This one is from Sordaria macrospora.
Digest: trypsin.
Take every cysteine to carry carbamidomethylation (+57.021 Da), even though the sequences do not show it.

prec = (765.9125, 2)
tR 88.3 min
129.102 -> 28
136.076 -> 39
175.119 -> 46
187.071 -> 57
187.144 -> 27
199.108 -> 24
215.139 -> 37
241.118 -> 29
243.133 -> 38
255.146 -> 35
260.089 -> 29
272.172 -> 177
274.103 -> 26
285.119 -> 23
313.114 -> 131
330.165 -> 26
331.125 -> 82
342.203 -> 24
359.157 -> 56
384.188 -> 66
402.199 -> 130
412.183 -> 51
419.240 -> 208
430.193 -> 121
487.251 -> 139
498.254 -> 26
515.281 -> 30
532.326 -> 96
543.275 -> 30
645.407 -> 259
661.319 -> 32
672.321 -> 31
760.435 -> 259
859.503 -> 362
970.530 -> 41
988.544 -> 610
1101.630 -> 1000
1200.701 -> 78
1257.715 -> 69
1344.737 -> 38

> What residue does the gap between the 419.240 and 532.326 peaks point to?
The gap equals 113.086 and corresponds to leucine or isoleucine (L/I), which has a residue mass of 113.084.

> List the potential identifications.
ADSGVLEVDLLFPR
Probability: 0.99
Alternative assignments: none

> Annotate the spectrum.
y9 at 1101.63; y8 at 988.54; y7 at 859.50; y5 at 645.41; y6 at 760.44; y3 at 419.24; y2 at 272.17; b4-H2O at 313.11; a5 at 402.20; b5 at 430.19; y4 at 532.33; b4 at 331.13; y10 at 1200.70; y11 at 1257.72; b2 at 187.07; internal-DSGV at 359.16; b5-H2O at 412.18; y1 at 175.12; y8-H2O at 970.53; internal-LE at 243.13; internal-LE-CO at 215.14; y2-NH3 at 255.15; b7 at 672.32; b6 at 543.28; a6 at 515.28; internal-DSG at 260.09; b3 at 274.10; internal-VLE at 342.20